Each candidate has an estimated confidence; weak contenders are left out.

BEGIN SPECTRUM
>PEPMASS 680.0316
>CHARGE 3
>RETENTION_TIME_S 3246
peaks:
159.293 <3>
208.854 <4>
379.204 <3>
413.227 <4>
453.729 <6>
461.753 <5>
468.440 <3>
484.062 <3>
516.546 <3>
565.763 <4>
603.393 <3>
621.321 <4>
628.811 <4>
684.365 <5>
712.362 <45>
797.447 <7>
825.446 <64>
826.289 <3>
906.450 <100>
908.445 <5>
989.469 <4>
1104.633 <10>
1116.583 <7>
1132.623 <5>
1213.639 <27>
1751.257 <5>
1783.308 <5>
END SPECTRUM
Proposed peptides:
- TVRPEEIPPIPENRFLM (confidence 0.90)
Chemical formula: C92H148N24O26S; Error: +0.6 ppm; Explained intensity: 79%; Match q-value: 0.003; Protein: Peptidyl-prolyl cis-trans isomerase G (PPIG, Q13427); Residues: 271-287; Order not fixed by the main ion series: T1-E6, P9-I10, P11-M17
Ion assignments: 906.450 is y7+; 453.729 is y7++; 1116.583 is y9+; 1213.639 is y10+; 712.362 is b6+; 825.446 is b7+; 413.227 is b7++; 461.753 is b8++; 684.365 is a6+; 797.447 is a7+

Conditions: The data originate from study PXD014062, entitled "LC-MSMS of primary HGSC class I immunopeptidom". Species: Homo sapiens. Conditions of this sample: material: ovarian tumor tissue; clinical group: high-grade serous ovarian carcinoma; extract: MHC class I immunoprecipitated peptides (W6/32). The workflow contained no protease digestion step. Spectrometer: Q Exactive HF.